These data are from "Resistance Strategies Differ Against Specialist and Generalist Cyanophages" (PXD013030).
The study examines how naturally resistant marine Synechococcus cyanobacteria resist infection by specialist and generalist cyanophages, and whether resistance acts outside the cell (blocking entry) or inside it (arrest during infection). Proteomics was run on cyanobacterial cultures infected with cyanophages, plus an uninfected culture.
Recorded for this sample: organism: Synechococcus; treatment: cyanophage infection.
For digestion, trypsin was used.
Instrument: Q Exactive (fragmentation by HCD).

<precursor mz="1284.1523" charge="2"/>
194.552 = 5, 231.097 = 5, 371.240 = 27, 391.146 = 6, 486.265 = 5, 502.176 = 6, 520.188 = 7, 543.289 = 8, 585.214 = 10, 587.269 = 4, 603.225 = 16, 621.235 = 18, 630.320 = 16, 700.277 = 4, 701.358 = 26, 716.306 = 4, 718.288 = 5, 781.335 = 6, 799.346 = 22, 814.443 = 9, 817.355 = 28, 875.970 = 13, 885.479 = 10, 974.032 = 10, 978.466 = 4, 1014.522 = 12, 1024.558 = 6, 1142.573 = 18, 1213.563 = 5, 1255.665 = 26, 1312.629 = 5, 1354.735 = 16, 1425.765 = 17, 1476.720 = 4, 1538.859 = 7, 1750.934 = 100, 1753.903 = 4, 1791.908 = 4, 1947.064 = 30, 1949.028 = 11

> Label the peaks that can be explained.
371.240 -> y3 +PVR; 486.265 -> y4 +D; 543.289 -> y5 +G; 630.320 -> y6 +S; 701.358 -> y7 +A; 814.443 -> y8 +I; 885.479 -> y9 +A; 1014.522 -> y10 +E; 1142.573 -> y11 +Q; 1255.665 -> y12 +L; 1354.735 -> y13 +V; 1425.765 -> y14 +A; 1538.859 -> y15 +L; 1750.934 -> y17 +PD; 875.970 -> y17++; 1947.064 -> y19 +PV; 974.032 -> y19++; 1024.558 -> y20++ +T; 231.097 -> b2 +TE; 520.188 -> b5 +SSD; 621.235 -> b6 +T; 718.288 -> b7 +P; 817.355 -> b8 +V; 1213.563 -> b12; 1312.629 -> b13 +V; 502.176 -> b5-H2O; 603.225 -> b6-H2O; 700.277 -> b7-H2O; 799.346 -> b8-H2O; 391.146 -> internal-SSDT

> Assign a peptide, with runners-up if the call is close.
TESSDTPVPDLAVLQEAIASGDPVR 0.99

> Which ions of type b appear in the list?
b2, b5, b6, b7, b8, b12 and b13.